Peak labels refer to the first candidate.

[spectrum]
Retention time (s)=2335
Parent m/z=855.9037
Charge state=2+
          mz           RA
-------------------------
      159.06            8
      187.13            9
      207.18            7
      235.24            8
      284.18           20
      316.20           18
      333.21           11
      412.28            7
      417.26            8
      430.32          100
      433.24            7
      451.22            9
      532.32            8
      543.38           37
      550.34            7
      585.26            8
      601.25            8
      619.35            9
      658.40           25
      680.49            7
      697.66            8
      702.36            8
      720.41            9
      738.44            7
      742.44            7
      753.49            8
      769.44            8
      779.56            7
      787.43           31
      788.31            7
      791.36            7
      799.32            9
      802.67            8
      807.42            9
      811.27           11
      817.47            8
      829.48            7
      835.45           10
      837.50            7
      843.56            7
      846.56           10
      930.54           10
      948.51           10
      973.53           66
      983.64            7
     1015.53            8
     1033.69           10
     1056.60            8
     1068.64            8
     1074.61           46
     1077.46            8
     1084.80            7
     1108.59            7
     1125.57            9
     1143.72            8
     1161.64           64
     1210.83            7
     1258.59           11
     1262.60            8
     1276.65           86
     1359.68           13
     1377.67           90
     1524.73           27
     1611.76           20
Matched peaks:
b2+	187.13
b3-H2O+ or y2-NH3+	316.20
y2+	333.21
y3-H2O+	412.28
b4-H2O+	417.26
y3+	430.32
b5-H2O+	532.32
y4+	543.38
b5+	550.34
b6-H2O+	619.35
y5+	658.40
y11-H2O++	680.49
b7-H2O+	720.41
b7+	738.44
y6-H2O+	769.44
y6+	787.43
y6+ isotope	788.31
y7+	973.53
y8-H2O+	1056.60
y8+	1074.61
y9-H2O+	1143.72
y9+	1161.64
y10-H2O+	1258.59
y10+	1276.65
y11-H2O+	1359.68
y11+	1377.67
y12+	1524.73
y13+	1611.76
Peptide matches:
#1 VSFTDSTWEDLPWK, 99%
Chemical formula: C80H111N17O25
Calculated mass: 1709.7937 Da
Error: -0.5 ppm
Explained intensity: 71%
Neutral mass: 1709.793 Da
Residues whose order the peaks leave open: W13-K14

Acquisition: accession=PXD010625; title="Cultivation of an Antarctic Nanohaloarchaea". Sample conditions: run type: fraction series; organism: Candidatus Nanohaloarchaeum antarcticus with Halorubrum lacusprofundi (enrichment co-culture); material: cells (whole cell protein extract); extract: SDS-PAGE gel slice, in-gel trypsin digest; fraction: gel slice 52-95 kDa. Peptides were generated by digestion with trypsin. Mass spectrometer used: Orbitrap Fusion Lumos. MS2 resolution: low (0.5 m/z tolerance).